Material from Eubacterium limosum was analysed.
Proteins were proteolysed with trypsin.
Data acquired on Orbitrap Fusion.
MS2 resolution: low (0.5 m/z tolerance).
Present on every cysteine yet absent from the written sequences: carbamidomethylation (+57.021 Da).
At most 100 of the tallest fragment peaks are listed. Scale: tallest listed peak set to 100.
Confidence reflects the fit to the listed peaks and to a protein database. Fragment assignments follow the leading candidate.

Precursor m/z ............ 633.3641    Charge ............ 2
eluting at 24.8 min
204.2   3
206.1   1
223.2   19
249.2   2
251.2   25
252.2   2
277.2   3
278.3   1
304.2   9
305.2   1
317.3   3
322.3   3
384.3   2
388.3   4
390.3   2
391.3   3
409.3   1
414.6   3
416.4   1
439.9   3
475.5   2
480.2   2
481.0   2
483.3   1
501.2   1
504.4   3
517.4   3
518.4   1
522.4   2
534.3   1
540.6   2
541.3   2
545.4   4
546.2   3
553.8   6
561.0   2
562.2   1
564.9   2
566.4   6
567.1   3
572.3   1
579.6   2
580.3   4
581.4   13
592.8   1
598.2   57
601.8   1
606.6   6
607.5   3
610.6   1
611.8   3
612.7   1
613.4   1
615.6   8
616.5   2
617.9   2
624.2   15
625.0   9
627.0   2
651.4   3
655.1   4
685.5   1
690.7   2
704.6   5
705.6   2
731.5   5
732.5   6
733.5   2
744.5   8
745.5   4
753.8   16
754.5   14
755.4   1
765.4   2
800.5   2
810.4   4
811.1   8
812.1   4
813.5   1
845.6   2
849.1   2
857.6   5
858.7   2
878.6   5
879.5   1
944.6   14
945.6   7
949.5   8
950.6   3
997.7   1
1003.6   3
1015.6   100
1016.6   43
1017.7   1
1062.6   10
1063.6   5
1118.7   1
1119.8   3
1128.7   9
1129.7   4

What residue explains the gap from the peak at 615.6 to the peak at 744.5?
Difference 128.9, in line with glutamate (E) (residue mass 129.0).

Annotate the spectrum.
204.2 y2 +GK, 317.3 y3 +I, 388.3 y4 +A, 615.6 y6 +NI, 744.5 y7 +E, 857.6 y8 +I, 944.6 y9 +S, 1015.6 y10 +A, 1128.7 y11 +I, 564.9 y11^2+, 251.2 b2 +HI, 322.3 b3 +A, 522.4 b5 +SI, 651.4 b6 +E, 878.6 b8 +NI, 949.5 b9 +A, 1062.6 b10 +I, 1119.8 b11 +G, 304.2 b3-H2O, 391.3 b4-H2O, 504.4 b5-H2O, 223.2 a2, 624.2 p-H2O^2+, 616.5 y6 iso1, 745.5 y7 iso1, 858.7 y8 iso1, 879.5 b8 iso1, 945.6 y9 iso1, 950.6 b9 iso1, 1016.6 y10 iso1, 1063.6 b10 iso1, 1129.7 y11 iso1

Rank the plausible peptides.
HIASIENIAIGK
Reliability: high, 99%
Also possible: none

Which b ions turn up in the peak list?
b2, b3, b5, b6, b8, b9, b10 and b11.